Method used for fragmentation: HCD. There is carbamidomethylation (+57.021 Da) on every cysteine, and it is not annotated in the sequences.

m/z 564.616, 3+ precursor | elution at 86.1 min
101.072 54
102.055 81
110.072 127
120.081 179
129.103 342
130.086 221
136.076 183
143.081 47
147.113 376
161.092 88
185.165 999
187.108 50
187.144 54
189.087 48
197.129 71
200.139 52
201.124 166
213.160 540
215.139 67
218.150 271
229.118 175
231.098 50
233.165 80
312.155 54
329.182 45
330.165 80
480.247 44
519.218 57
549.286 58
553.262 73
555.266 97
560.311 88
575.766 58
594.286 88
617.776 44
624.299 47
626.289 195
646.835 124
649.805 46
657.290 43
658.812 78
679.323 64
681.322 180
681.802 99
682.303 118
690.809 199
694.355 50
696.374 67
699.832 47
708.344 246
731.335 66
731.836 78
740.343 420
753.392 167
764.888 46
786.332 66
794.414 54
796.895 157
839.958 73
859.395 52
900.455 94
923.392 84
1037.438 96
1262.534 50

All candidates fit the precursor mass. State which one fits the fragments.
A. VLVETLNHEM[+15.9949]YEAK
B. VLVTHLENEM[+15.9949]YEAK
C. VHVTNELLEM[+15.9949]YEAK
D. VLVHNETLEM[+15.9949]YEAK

A
The b and y ions that match come to 12 for A, 8 for B, 5 for C and 8 for D.

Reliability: 99%
Assigned peaks: 185.165 = a2, 213.160 = b2, 740.343 = y12++, 147.113 = y1, 129.103 = y1-H2O, 218.150 = y2, 708.344 = y12-CH4SO++, 130.086 = y1-NH3, 690.809 = y11++, 626.289 = y10++, 136.076 = Imm-Y, 229.118 = int(VE), 201.124 = y2-NH3, 110.072 = Imm-H, 682.303 = y11-H2O++ iso1, 681.802 = y11-H2O++, 1037.438 = y8, 594.286 = y10-CH4SO++, 923.392 = y7, 102.055 = Imm-E, 330.165 = y3-NH3, 731.836 = y12-NH3++, 658.812 = y11-CH4SO++, 197.129 = int(TL-H2O), 215.139 = int(TL), 731.335 = y12-H2O++, 786.332 = y6, 575.766 = y9++, 519.218 = y8++, 187.144 = int(TL-CO), 859.395 = y7-CH4SO, 200.139 = y2-H2O, 231.098 = int(ET), 329.182 = y3-H2O, 617.776 = y10-NH3++, 657.290 = y5